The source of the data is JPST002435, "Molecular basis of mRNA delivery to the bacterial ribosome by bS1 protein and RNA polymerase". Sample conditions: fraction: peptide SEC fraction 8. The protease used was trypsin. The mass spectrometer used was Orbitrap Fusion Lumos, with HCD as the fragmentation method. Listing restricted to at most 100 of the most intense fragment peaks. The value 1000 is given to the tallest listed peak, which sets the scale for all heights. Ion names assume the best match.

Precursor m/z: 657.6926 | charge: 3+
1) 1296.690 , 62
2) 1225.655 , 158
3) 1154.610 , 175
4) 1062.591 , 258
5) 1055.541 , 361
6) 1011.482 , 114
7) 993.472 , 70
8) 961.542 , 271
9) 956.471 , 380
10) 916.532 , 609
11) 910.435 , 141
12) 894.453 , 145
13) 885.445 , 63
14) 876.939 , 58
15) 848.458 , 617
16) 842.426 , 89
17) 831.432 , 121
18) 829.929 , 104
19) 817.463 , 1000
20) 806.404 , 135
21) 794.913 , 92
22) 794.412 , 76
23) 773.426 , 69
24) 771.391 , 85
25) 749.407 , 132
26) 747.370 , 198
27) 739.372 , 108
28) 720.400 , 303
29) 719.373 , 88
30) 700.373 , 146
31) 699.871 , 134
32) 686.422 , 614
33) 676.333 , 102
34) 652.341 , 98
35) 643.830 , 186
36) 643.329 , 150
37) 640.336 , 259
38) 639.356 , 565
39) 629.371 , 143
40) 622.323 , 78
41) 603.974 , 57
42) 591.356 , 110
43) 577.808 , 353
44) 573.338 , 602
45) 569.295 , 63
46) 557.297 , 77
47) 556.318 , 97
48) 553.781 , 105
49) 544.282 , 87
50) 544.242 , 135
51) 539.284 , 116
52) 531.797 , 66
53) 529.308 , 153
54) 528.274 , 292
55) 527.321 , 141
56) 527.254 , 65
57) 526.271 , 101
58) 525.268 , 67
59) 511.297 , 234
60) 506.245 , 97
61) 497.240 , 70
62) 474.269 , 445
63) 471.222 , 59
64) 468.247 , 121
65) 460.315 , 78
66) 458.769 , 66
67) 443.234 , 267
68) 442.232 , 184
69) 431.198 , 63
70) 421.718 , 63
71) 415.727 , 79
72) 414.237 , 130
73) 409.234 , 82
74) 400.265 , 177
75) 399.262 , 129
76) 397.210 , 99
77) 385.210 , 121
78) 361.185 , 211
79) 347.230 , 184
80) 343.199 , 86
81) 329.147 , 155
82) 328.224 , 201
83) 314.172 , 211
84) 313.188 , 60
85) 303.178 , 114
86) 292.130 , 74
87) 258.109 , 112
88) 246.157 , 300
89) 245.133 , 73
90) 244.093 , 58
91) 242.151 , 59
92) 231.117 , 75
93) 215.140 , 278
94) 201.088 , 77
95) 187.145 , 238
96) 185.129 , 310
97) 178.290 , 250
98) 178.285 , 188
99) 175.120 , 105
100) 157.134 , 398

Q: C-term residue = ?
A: R (arginine).

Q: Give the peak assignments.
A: 175.120 [y1]; 246.157 [y2]; 361.185 [y3]; 474.269 [y4]; 573.338 [y5]; 686.422 [y6]; 817.463 [y7]; 409.234 [y7++]; 916.532 [y8]; 458.769 [y8++]; 215.140 [b2]; 343.199 [b3]; 414.237 [b4]; 527.321 [b5]; 771.391 [b7]; 842.426 [b8]; 956.471 [b9]; 1055.541 [b10]; 1154.610 [b11]; 397.210 [b4-NH3]; 187.145 [a2]; 313.188 [internal LQA]; 314.172 [internal AIE]; 442.232 [internal QAIE]

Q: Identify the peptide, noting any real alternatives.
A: TLQAIEDANVVMLVIDAR (99%)

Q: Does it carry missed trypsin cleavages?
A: The peptide contains none.

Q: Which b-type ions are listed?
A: b2, b3, b4, b5, b7, b8, b9, b10 and b11.

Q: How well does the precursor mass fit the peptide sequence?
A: Taking 657.6908 as the calculated m/z, the error equals +2.7 ppm.